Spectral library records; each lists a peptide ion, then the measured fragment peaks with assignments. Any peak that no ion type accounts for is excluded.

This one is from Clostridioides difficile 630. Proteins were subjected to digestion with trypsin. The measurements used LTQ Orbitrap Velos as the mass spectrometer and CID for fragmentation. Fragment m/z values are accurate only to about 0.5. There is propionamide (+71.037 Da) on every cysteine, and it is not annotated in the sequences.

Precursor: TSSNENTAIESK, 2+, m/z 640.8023
234.10,22% <y2>
345.15,45% <y3-H2O>
363.16,64% <y3>
390.21,15% <b4>
476.27,53% <y4>
477.25,9% <y4 isotope>
491.27,13% <a5>
501.20,11% <b5-H2O>
519.14,19% <b5>
537.89,66% <y10-H2O²⁺>
546.69,43% <y10²⁺>
547.32,41% <y5>
631.92,100% <precursor-H2O²⁺>
648.33,15% <y6>
762.39,62% <y7>
763.40,13% <y7 isotope>
788.31,10% <b8-NH3>
891.48,32% <y8>
892.58,10% <y8 isotope>
900.46,18% <b9-H2O>
901.45,27% <b9-NH3>
918.44,26% <b9>
1005.51,27% <y9>
1047.45,16% <b10>
1092.55,70% <y10>
1093.65,17% <y10 isotope>
Est. probability: 0.99

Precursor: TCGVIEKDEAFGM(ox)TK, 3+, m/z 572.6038
276.07,8% <b2>
432.23,3% <b4>
452.24,6% <y4>
459.40,4% <b8²⁺>
521.95,3% <y9²⁺>
523.95,3% <b9²⁺>
545.44,4% <b5>
546.38,2% <b5 isotope>
559.43,3% <b10²⁺>
586.47,2% <y10²⁺>
599.33,9% <y5>
600.30,2% <y5 isotope>
643.04,22% <y11²⁺>
670.42,6% <y6>
671.46,2% <y6 isotope>
692.54,6% <y12²⁺>
721.05,100% <y13²⁺>
799.39,3% <y7>
808.09,7% <y14²⁺>
914.51,3% <y8>
915.52,1% <y8 isotope>
Est. probability: 0.99

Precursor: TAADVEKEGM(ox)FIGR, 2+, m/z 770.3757
458.27,7% <b5>
459.25,2% <b5 isotope>
475.33,2% <y4-NH3>
589.37,100% <b11-H2O²⁺>
591.30,3% <y10²⁺>
648.90,3% <y11²⁺>
696.40,5% <y6>
761.56,7% <precursor-H2O²⁺>
825.48,5% <y7>
844.53,3% <b8>
953.59,5% <y8>
954.68,2% <y8 isotope>
1082.56,4% <y9>
1083.65,2% <y9 isotope>
Est. probability: 0.99

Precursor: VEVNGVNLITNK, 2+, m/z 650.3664
201.15,12% <a2>
229.16,38% <b2>
261.12,8% <y2>
328.15,16% <b3>
362.21,61% <y3>
442.32,15% <b4>
475.32,31% <y4>
481.19,8% <b5-H2O>
482.30,13% <b5-NH3>
536.40,59% <y10²⁺>
581.36,12% <b6-NH3>
588.40,13% <y5>
598.38,17% <b6>
600.79,14% <y11²⁺>
641.13,83% <precursor-H2O²⁺>
685.39,5% <y6-NH3>
702.44,75% <y6>
703.49,10% <y6 isotope>
712.41,7% <b7>
801.54,23% <y7>
825.54,16% <b8>
858.54,56% <y8>
859.59,14% <y8 isotope>
920.63,7% <b9-H2O>
921.61,25% <b9-NH3>
922.65,5% <b9-NH3 isotope>
938.59,42% <b9>
939.69,10% <b9 isotope>
972.59,100% <y9>
973.59,24% <y9 isotope>
1021.66,7% <b10-H2O>
1039.68,8% <b10>
1054.62,21% <y10-NH3>
1055.69,6% <y10-NH3 isotope>
1071.65,97% <y10>
1072.64,27% <y10 isotope>
Est. probability: 0.99